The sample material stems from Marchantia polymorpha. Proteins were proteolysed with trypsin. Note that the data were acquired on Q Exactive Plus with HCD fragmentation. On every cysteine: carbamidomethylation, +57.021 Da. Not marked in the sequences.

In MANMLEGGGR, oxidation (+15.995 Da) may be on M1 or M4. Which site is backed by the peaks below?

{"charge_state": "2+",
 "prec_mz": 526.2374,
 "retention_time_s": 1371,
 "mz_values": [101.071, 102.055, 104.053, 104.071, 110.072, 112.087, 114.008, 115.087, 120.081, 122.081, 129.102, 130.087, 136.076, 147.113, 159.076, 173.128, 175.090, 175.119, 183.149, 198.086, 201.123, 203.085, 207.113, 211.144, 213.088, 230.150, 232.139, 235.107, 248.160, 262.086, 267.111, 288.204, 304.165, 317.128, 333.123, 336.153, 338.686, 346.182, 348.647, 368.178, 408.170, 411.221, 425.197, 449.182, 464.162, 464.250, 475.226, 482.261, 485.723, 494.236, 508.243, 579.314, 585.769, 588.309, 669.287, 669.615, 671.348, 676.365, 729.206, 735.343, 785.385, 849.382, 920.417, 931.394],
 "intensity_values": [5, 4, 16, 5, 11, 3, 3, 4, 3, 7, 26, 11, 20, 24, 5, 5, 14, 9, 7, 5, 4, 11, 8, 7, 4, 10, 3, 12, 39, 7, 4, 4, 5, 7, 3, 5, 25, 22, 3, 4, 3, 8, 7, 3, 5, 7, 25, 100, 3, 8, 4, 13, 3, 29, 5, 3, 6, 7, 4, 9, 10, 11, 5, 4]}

The site that agrees with b2 at 203.085, y7 at 735.343 and y8 at 849.382 is M4 and not M1. The modified residue is M4: MANM[+15.9949]LEGGGR.

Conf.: 0.99
Ion assignments: 102.055: immonium E | 104.053: immonium M | 112.087: immonium R-17 | 175.090: a2 | 175.119: y1 | 203.085: b2 | 232.139: y2 | 317.128: b3 | 333.123: internal-ANM[+15.9949] | 346.182: y4 | 368.178: y7^2 | 425.197: y8^2 | 464.162: b4 | 475.226: y5 | 494.236: p-64^2 | 588.309: y6 | 671.348: y7-64 | 735.343: y7 | 785.385: y8-64 | 849.382: y8 | 920.417: y9